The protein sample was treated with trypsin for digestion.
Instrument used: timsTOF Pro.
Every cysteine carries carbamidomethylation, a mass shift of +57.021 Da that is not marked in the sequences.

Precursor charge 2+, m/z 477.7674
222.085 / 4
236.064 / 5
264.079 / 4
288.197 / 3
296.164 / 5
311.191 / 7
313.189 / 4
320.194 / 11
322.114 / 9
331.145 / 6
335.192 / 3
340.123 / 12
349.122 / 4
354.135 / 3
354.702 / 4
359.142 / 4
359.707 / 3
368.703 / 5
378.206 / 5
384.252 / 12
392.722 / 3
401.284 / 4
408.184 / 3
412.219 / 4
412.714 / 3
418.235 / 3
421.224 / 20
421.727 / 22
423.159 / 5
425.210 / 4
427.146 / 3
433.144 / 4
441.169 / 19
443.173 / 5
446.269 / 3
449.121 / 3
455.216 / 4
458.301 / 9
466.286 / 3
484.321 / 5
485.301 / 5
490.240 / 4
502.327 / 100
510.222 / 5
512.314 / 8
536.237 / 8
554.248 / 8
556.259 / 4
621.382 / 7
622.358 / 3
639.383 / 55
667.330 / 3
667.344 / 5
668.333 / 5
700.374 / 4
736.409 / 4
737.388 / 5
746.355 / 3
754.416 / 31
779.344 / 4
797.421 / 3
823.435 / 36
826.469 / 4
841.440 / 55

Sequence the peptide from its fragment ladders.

Neutral precursor mass: 953.520 Da, from m/z 477.7674 at charge 2+.

y ladder as read from the C-terminus, with water plus a proton (19.018) as the base:
y2 288.197: +269.179 = maybe L/I + R; order not shown
y3 401.284: +113.087 = L/I
y4 502.327: +101.043 = T
y5 639.383: +137.056 = H
y6 754.416: +115.033 = D
y7 841.440: +87.024 = S
Gap from the last y ion to MH+: 113.09 = L/I

Series: b; read from: N-terminus; start: a proton (1.007):
b 554.248: +553.241 = unidentified residues
b 667.330: +113.082 = L/I
Mass difference, last b ion to MH+ minus H2O: 269.19 = maybe L/I + R; order not shown

From these steps alone: LSDHTL<gap 269.179>. L is written for L/I.

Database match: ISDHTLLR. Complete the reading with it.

269.179: LR, 269.185 by calculation
The peptide's calculated mass is 953.529 Da.

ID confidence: 99%
Marked peaks: {"288.197": "y2+", "311.191": "y5-H2O++", "320.194": "y5++", "354.135": "int. DHT", "368.703": "y6-H2O++", "384.252": "y3-NH3+", "401.284": "y3+", "412.219": "y7-H2O++", "412.714": "y7-NH3++", "421.224": "y7++", "441.169": "int. SDHT", "484.321": "y4-H2O+", "485.301": "y4-NH3+", "502.327": "y4+", "536.237": "b5-H2O+", "554.248": "b5+", "622.358": "y5-NH3+", "639.383": "y5+", "667.330": "b6+", "737.388": "y6-NH3+", "754.416": "y6+", "823.435": "y7-H2O+", "841.440": "y7+"}